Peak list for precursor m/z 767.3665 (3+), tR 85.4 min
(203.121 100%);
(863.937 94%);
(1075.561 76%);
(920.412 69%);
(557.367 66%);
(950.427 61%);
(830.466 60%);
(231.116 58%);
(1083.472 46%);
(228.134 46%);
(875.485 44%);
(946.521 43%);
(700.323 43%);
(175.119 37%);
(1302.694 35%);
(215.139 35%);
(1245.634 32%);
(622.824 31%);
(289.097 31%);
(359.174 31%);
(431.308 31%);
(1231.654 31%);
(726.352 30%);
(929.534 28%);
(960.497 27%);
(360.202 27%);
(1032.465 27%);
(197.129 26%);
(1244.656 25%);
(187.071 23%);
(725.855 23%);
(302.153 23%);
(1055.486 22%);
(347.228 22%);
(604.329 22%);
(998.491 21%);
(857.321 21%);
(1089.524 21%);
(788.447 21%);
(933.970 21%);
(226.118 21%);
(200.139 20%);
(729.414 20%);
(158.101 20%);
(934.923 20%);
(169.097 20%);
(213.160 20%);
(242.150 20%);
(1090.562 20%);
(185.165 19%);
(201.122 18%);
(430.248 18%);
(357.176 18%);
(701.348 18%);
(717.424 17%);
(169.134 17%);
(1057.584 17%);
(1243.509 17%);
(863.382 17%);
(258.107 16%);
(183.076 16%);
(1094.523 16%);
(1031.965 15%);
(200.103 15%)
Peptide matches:
  RIDEGEYGYC(cam)QVTGDPISLK 99%
Molecular formula: C99H154N26O35S
Calculated mass: 2299.0791 Da
Precursor error: -0.6 ppm
Intensity explained: 22%
Bonds covered: 10 of 19
Protein: RNA polymerase-binding transcription factor DksA (dksA, Q5LQH9)
Location: 111-130
Precursor neutral mass: 2299.078 Da
Order taken from the database: R1-E6, G14-D15, P16-I17, S18-K20
Ion assignments: 347.23: y3; 557.37: y5; 729.41: y7; 830.47: y8; 929.53: y9; 1057.58: y10; 700.32: b6; 863.38: b7; 920.41: b8; 1083.47: b9; 1243.51: b10; 1055.49: a9
Further peaks fit a co-eluting peptide: MVAGVEASALNETLK, charge 2, m/z 766.90; its peaks: 231.12: b2; 302.15: b3; 359.17: b4; 604.33: y5; 788.45: y7; 875.49: y8; 946.52: y9; 1075.56: y10; 1231.65: y12; 1302.69: y13

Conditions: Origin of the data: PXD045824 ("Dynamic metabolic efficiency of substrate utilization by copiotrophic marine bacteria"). Species in the dataset: Alteromonas macleodii and Ruegeria pomeroyi DSS-3. Sample details: strain: DSS-3; material: cells; medium: glucose + acetate. Proteins were proteolysed with trypsin. Mass spectrometer: Orbitrap Fusion.